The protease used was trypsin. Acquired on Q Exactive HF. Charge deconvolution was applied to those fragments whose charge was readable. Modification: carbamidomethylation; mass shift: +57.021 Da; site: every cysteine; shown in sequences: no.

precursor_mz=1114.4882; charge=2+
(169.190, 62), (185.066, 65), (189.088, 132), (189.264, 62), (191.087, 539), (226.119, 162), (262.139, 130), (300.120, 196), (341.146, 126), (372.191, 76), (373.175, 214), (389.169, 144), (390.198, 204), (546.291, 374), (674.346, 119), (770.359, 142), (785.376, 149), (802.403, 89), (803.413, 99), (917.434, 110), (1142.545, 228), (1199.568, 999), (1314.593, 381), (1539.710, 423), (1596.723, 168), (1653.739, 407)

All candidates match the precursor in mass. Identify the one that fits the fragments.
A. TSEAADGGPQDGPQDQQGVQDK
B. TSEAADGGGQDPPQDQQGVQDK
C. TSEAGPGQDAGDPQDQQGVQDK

A, peptide TSEAADGGPQDGPQDQQGVQDK. Matched b and y ions stand at 15 for A, 13 for B and 10 for C.

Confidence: 0.99
Peak labels: 1199.568 y11, 1539.710 y14, 1653.739 y16, 1314.593 y12, 546.291 y5, 1142.545 y10, 373.175 y3-NH3, 390.198 y3, 300.120 b3-H2O, 1596.723 y15, 226.119 internal PQ, 785.376 y7-NH3, 389.169 b4, 770.359 y14++, 189.088 b2, 262.139 y2, 341.146 internal PQD, 674.346 y6, 917.434 y8, 802.403 y7, 372.191 y3-H2O